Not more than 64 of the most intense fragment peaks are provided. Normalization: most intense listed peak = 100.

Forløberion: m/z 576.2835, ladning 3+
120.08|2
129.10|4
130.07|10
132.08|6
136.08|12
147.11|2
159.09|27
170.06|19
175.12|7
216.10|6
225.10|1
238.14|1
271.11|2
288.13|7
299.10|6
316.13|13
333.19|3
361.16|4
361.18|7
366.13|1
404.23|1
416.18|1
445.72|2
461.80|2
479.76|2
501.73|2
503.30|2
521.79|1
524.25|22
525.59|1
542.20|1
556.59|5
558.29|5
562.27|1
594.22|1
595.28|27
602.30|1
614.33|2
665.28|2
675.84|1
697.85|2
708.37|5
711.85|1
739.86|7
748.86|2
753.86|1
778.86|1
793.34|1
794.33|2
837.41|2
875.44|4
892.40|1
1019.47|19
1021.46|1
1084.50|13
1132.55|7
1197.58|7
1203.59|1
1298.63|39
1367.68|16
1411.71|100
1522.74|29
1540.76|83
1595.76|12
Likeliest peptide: WELTIPQELAYGER, carrying a sodium ion in place of a proton (+21.982 Da) at an undetermined site
Match probability: 0.90
Measured neutral mass: 1725.829 Da
Assigned peaks:
175.12	y1+
361.18	y3+
524.25	y4+
595.28	y5+
708.37	y6+
1084.50	y9+
1197.58	y10+
1298.63	y11+
1411.71	y12+
1540.76	y13+
316.13	b2+
1019.47	b8+
1132.55	b9+
1203.59	b10+
697.85	y12-NH3++
1522.74	y13-H2O+
288.13	a2+
136.08	imm(Y)
159.09	imm(W)

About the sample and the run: The digestion used trypsin. Instrument used: Orbitrap Fusion Lumos. Note that fragments of known charge are reported as if singly charged.